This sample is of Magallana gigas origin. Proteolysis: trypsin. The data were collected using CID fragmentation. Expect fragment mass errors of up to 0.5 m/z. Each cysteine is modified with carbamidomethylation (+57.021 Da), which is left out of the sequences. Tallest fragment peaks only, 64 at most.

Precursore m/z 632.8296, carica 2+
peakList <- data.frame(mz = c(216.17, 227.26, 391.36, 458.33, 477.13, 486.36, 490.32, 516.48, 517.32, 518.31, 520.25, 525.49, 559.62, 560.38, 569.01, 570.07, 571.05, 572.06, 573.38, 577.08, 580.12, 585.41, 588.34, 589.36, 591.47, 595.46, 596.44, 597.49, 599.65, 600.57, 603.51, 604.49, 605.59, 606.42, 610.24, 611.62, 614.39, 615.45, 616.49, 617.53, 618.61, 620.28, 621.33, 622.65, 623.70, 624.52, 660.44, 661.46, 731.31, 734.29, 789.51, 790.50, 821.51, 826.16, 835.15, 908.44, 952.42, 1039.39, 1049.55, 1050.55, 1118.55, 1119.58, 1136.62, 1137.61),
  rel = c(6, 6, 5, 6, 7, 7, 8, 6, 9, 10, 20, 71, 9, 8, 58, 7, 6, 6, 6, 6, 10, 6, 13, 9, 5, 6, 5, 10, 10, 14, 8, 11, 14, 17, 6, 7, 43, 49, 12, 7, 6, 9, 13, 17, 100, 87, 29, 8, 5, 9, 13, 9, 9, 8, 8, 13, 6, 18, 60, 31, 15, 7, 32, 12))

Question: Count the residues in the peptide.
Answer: The peptide is 12 residues long.

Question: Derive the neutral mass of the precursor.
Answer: Neutral mass = 2 × (m/z − 1.00728) = 1263.645 Da.

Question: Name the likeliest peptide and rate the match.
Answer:
  KSPYEGLSAGQK (99%)

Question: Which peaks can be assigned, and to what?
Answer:
  216.17 b2
  458.33 b4-H2O
  490.32 y5
  525.49 y10^2
  569.01 y11^2
  585.41 y6-H2O
  588.34 b5-NH3
  603.51 y6
  623.70 p-H2O^2
  660.44 y7
  661.46 y7 13C
  789.51 y8
  952.42 y9
  1049.55 y10
  1050.55 y10 13C
  1118.55 b11
  1136.62 y11
  1137.61 y11 13C

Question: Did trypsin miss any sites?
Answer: missed=1; after K1.

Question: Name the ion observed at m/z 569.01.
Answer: That peak, m/z 569.01, is y11^2: the last 11 residues (SPYEGLSAGQK), charge 2+.

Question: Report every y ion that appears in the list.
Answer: y5, y6, y7, y8, y9, y10 and y11.

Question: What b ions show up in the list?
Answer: b2 and b11.